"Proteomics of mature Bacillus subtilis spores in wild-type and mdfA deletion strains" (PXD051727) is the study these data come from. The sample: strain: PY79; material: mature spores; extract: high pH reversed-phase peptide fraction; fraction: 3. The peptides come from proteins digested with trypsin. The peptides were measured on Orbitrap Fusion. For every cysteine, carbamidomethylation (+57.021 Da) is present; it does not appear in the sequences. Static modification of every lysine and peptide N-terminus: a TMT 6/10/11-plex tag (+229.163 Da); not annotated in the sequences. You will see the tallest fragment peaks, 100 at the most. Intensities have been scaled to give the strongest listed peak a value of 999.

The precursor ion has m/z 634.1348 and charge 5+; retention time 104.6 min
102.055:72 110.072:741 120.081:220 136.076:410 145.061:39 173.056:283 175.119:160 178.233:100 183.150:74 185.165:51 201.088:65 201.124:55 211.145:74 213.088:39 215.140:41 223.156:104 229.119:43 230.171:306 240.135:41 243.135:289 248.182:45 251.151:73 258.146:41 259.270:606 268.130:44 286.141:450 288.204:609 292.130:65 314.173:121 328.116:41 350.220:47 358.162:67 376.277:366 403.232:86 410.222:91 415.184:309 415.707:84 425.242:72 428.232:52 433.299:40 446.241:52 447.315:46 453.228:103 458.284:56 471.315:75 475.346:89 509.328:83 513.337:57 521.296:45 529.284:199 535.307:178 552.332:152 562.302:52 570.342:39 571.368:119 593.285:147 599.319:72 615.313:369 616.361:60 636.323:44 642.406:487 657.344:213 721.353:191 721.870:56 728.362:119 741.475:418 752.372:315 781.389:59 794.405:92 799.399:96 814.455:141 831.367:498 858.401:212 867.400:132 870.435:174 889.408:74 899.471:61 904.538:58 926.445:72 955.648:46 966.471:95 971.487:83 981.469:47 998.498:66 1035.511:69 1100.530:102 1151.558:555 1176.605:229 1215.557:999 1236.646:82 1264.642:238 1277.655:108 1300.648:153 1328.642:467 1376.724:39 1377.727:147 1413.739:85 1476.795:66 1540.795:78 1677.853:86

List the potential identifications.
M[Oxidation]TDQHLEDLIVHIVTPLVDHPDDIR, probability 99%

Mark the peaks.
immonium E (102.055) | immonium H (110.072) | y1 (175.119) | tag ion (230.171) | y2 (288.204) | internal PDD (328.116) | internal IVH (350.220) | internal LED (358.162) | y3 (403.232) | internal PLVD (425.242) | b3-64 (529.284) | internal PLVDH (562.302) | b3 (593.285) | y5 (615.313) | b4-64 (657.344) | y6 (752.372) | b5-64 (794.405) | b5 (858.401) | y7 (867.400) | y8 (966.471) | b6 (971.487) | b7 (1100.530) | b8-64 (1151.558) | y10 (1176.605) | b8 (1215.557) | b9-64 (1264.642) | y11 (1277.655) | a9 (1300.648) | b9 (1328.642) | y12 (1376.724) | b10-64 (1377.727) | b11-64 (1476.795) | b11 (1540.795) | b12 (1677.853)

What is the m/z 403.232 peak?
m/z 403.232 is identified as y3, representing the last 3 residues (DIR), charge 1+.

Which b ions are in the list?
b3, b5, b6, b7, b8, b9, b11 and b12.

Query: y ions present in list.
y1, y2, y3, y5, y6, y7, y8, y10, y11 and y12.